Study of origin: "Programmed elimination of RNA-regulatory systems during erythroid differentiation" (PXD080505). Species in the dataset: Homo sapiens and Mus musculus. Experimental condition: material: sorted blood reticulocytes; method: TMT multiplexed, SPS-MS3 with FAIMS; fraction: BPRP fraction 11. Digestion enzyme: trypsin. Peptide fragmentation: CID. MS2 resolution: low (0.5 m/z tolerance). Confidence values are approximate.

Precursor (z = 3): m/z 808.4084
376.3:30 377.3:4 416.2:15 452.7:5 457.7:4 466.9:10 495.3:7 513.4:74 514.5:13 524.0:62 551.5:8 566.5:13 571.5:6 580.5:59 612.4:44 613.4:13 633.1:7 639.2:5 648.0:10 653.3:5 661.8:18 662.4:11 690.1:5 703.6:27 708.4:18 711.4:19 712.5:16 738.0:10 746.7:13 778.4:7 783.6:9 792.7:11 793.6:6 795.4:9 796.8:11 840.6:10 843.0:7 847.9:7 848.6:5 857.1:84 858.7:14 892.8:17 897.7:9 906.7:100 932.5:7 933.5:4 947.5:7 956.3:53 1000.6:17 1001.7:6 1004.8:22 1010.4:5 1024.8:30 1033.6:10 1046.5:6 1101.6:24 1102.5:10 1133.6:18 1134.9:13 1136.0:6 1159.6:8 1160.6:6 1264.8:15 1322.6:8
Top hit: (tmt)-ADYESHNLYTC(cam)EVVHK(tmt) 99%
Molecular formula: C101[13C]8H165N25[15N]2O33S
Error: +1.7 ppm
Matched intensity: 80%
Measured neutral mass: 2422.203 Da
Interpreted peaks:
376.3,y1
377.3,y1 iso1
416.2,b2
466.9,b6^2
495.3,y2-H2O
513.4,y2
514.5,y2 iso1
524.0,b7^2
580.5,b8^2
612.4,y3
613.4,y3 iso1
633.1,y8^2
661.8,b9^2
703.6,b10-H2O^2
708.4,b4
711.4,y4
746.7,y10^2
792.7,b11^2
795.4,b5
840.6,y5
847.9,b12-H2O^2
857.1,b12^2
858.7,y12^2
906.7,b13^2
932.5,b6
933.5,b6 iso1
956.3,b14^2
1000.6,y6
1001.7,y6 iso1
1004.8,y14^2
1024.8,b15^2
1046.5,b7
1101.6,y7
1102.5,y7 iso1
1159.6,b8
1160.6,b8 iso1
1264.8,y8
1322.6,b9